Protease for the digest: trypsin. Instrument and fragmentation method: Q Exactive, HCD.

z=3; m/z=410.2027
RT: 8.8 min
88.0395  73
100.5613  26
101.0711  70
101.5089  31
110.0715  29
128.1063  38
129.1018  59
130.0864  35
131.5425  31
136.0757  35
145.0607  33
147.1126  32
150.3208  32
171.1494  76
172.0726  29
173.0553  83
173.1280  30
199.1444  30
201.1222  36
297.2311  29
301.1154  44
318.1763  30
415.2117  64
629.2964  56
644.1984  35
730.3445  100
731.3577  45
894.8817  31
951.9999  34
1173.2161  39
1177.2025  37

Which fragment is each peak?
y(1)+ at 147.1126, y(3)+ at 318.1763, y(6)+ at 629.2964, y(7)+ at 730.3445, y(8)++ at 415.2117, b(2)+ at 173.0553, b(3)+ at 301.1154, y(1)-H2O+ at 129.1018, y(1)-NH3+ at 130.0864, a(1)+ at 88.0395, a(2)+ at 145.0607, internal VV-CO at 171.1494, internal GN at 172.0726, internal VT-CO at 173.1280, internal VV at 199.1444, internal VT at 201.1222, imm(Q) at 101.0711, imm(H) at 110.0715

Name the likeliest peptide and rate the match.
DGQVVTSSHGNK
ID confidence: confident

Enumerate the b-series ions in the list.
b2 and b3.

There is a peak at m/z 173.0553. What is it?
It is b(2)+ at m/z 173.0553: the first 2 residues (DG), charge 1+.

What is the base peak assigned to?
m/z 730.3445, ion y(7)+, the last 7 residues (TSSHGNK), charge 1+.

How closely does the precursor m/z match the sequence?
The error is +1.5 ppm relative to the theoretical m/z of 410.2021.